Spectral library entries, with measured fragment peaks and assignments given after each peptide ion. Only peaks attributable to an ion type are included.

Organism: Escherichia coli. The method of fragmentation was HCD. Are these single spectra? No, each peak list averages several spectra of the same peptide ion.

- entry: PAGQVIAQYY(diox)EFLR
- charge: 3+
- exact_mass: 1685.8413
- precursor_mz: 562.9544
453.241 | 1000 <b5>; 120.079 | 787 <imm(F)>; 136.074 | 561 <imm(Y)>;
354.174 | 497 <b4>; 566.322 | 445 <b6>; 436.214 | 177 <b5-NH3>;
765.417 | 173 <b8>; 435.269 | 167 <y3>; 175.117 | 151 <y1>;
200.102 | 150 <int AQ>; 288.198 | 144 <y2>; 759.369 | 144 <y5>;
228.132 | 118 <int QV>; 425.248 | 114 <a5>; 169.096 | 111 <b2>;
637.365 | 105 <b7>; 226.117 | 101 <b3>
Confidence: secure

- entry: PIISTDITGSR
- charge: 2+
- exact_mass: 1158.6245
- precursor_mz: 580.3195
86.097 | 1000 <imm(L/I)>; 183.150 | 680 <a2>; 211.144 | 443 <b2>;
949.495 | 385 <y9>; 836.412 | 301 <y8>; 175.119 | 214 <y1>;
201.124 | 119 <int IS>; 533.307 | 95 <y5>; 217.082 | 78 <int TD>;
749.377 | 74 <y7>
Confidence: secure